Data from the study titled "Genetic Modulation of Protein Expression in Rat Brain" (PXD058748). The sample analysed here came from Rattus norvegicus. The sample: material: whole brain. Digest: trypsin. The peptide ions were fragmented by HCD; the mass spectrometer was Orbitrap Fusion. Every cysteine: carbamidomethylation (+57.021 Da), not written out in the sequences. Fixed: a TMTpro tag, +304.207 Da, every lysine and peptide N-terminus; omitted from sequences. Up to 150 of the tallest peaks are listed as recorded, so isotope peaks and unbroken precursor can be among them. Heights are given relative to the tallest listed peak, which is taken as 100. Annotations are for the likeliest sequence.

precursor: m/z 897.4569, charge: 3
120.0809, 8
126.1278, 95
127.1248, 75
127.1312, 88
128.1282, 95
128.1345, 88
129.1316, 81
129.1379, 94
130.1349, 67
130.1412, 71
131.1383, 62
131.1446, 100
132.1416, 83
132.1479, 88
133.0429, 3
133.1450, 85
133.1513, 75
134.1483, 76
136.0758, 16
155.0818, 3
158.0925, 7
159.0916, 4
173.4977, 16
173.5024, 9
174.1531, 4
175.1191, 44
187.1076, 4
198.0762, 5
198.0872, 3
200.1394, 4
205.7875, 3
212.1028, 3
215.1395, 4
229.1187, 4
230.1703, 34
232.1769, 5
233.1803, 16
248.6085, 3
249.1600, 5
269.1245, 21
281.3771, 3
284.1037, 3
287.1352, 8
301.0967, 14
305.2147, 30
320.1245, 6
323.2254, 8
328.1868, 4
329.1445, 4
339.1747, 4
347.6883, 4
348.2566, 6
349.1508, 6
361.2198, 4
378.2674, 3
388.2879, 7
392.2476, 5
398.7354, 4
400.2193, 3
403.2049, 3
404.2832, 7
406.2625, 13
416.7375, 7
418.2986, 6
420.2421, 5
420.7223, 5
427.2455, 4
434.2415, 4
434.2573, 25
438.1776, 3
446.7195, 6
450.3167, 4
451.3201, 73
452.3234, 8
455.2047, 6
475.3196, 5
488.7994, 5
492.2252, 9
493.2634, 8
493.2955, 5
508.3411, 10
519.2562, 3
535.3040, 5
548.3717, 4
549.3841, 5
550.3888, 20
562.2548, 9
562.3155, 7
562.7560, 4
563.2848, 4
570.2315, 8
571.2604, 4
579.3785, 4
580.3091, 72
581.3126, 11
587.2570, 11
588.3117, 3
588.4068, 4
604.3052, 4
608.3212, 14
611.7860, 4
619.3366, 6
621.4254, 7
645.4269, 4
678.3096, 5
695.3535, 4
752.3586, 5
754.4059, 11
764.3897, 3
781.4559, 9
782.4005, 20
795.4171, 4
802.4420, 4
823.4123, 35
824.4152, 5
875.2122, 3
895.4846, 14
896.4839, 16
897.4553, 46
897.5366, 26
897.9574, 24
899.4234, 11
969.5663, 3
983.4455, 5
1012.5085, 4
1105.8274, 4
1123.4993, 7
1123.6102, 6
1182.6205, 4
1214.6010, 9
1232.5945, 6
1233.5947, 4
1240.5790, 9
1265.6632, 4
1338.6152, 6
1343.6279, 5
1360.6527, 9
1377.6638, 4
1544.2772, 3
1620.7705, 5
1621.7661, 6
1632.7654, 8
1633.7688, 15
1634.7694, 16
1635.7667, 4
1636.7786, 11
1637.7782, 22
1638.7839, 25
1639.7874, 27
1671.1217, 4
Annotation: 451.32 y1, 550.39 y2, 621.43 y3, 781.46 y4, 1123.61 y7, 392.25 b1, 493.30 b2, 608.32 b3, 695.35 b4, 823.41 b5, 983.45 b6, 1240.58 b9, 1123.50 b8-H2O, 795.42 a5, 897.46 prec+++, 328.19 internal VID, 329.14 internal DVN, 133.04 immonium C(cam), 305.21 whole tag, 126.13 reporter, 127.12 reporter, 127.13 reporter, 128.13 reporter, 128.13 reporter, 129.13 reporter, 129.14 reporter, 130.13 reporter, 130.14 reporter, 131.14 reporter, 131.14 reporter, 132.14 reporter, 132.15 reporter, 133.15 reporter, 133.15 reporter, 134.15 reporter, 452.32 y1 13C, 824.42 b5 13C
Top candidate: STDSQCGTVIDVNIDCAVK
Match confidence: 99%
Monoisotopic mass: 2689.3548 Da
Precursor mass error: -2.2 ppm
Share of listed intensity explained: 63%
Bonds covered: 12 of 18
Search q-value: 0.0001
Precursor neutral mass: 2689.349 Da
Looks chimeric with: EQGYIFGDYIER (2+), giving 175.12 y1, 562.32 b2, 580.31 y4, 619.34 b3, 752.36 y6, 782.40 b4, 895.48 b5, 899.42 y7, 1012.51 y8, 1214.60 b8, 1232.59 y10, 1360.65 y11, 1377.66 b9